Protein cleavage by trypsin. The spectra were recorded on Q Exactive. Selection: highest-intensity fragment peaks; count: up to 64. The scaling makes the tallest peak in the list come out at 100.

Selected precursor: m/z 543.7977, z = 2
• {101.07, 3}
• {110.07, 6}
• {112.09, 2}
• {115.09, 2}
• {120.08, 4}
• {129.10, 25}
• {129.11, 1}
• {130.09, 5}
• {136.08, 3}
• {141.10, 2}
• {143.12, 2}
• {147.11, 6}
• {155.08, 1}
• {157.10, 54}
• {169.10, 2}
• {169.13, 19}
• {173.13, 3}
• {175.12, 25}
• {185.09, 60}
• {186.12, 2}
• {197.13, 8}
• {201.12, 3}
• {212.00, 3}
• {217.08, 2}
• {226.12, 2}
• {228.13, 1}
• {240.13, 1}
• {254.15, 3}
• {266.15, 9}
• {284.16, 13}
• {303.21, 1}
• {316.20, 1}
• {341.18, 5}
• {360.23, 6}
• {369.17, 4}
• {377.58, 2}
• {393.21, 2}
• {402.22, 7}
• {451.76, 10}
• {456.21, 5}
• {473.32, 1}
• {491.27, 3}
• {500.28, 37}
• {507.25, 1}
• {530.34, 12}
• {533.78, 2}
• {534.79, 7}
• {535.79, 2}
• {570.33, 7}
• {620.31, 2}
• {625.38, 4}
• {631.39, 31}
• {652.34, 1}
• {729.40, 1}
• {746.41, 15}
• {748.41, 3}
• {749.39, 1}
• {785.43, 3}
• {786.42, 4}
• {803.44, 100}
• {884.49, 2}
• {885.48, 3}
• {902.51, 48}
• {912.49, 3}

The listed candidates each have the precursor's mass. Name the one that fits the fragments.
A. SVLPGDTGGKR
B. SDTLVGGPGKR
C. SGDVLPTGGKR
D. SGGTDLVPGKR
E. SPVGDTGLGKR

E, i.e. SPVGDTGLGKR.

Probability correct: 0.99
Peak labels: {"imm. R-NH3": 112.09, "imm. R": 129.11, "a2": 157.10, "internal-PV-CO": 169.13, "y1": 175.12, "b2": 185.09, "internal-GK": 186.12, "internal-PV": 197.13, "internal-DT": 217.08, "internal-GLG": 228.13, "internal-PVG": 254.15, "b3-H2O": 266.15, "b3": 284.16, "y2": 303.21, "y6(2+)": 316.20, "b4": 341.18, "y3": 360.23, "y8-H2O(2+)": 393.21, "y8(2+)": 402.22, "y9(2+)": 451.76, "b5": 456.21, "y4": 473.32, "y10-H2O(2+)": 491.27, "y10(2+)": 500.28, "y5": 530.34, "precursor-H2O(2+)": 534.79, "y6": 631.39, "y7": 746.41, "y8-H2O": 785.43, "y8-NH3": 786.42, "y8": 803.44, "y9-H2O": 884.49, "y9-NH3": 885.48, "y9": 902.51, "b10": 912.49}